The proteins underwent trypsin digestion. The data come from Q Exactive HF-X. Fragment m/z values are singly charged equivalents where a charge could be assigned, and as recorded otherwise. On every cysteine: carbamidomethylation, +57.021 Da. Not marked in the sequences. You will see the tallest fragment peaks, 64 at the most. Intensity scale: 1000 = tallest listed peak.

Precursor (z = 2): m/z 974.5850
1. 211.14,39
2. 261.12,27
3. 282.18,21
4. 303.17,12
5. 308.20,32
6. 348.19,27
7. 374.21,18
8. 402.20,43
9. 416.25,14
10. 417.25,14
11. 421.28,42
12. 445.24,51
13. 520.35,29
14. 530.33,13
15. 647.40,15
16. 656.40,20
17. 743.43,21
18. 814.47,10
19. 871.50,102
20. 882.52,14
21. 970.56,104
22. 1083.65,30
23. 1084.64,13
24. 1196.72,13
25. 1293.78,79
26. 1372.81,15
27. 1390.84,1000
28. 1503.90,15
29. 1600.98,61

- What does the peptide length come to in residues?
  19 residues long.

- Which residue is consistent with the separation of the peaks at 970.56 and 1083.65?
  Subtraction gives 113.09, which matches the residue mass of leucine or isoleucine (L/I) (113.08).

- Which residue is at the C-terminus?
  Arginine, i.e. R.

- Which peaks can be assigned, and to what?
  {"y6": 656.40, "y7 +S": 743.43, "y8 +A": 814.47, "y9 +G": 871.50, "y10 +V": 970.56, "y11 +I": 1083.65, "y12 +L": 1196.72, "y13 +P": 1293.78, "y13++": 647.40, "y14 +P": 1390.84, "y15 +L": 1503.90, "y16 +P": 1600.98, "y17++ +Y": 882.52, "b3 +AIY": 348.19, "b4 +P": 445.24, "y14-H2O": 1372.81, "a4": 417.25, "int(PL)": 211.14, "int(YP)": 261.12, "int(PAI)": 282.18, "int(PLP)": 308.20, "int(IYP)": 374.21, "int(LPPL)": 421.28, "int(PPLIV)": 520.35}

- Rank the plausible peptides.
  AIYPLPPLIVGASPAILSR
Confidence: very strong